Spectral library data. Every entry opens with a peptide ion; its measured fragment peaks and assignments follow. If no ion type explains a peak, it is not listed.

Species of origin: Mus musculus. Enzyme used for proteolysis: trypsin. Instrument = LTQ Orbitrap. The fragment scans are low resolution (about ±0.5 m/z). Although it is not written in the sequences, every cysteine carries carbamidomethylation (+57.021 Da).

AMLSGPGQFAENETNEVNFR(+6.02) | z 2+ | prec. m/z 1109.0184
425.3 9 y3-NH3
442.2 30 y3 or b5-H2O
541.4 30 y4
670.4 22 y5
724.4 16 b8-H2O
742.4 8 b8
784.6 18 y6
867.4 41 y7-H2O
871.5 16 b9-H2O
879.3 78 y15 2+
885.6 38 y7
889.6 8 b9
907.9 100 y16 2+
942.7 30 y17-H2O 2+ or b10-H2O
951.5 59 y17 2+
960.4 11 b10
998.9 21 y18-H2O 2+
1008.0 46 y18 2+
1014.5 24 y8
1071.4 14 b11-H2O
1073.2 80 y19 2+
1089.5 16 b11
1128.6 54 y9
1257.7 36 y10
1328.6 66 y11
1332.5 9 b13
1475.7 53 y12
1547.6 8 b15
1603.8 9 y13
1658.8 8 b16-H2O
1676.7 20 b16
1740.7 9 y15-NH3
1757.8 29 y15
1775.7 28 b17
1815.0 8 y16
1872.8 10 b18-NH3
1889.7 13 b18
Match confidence: confident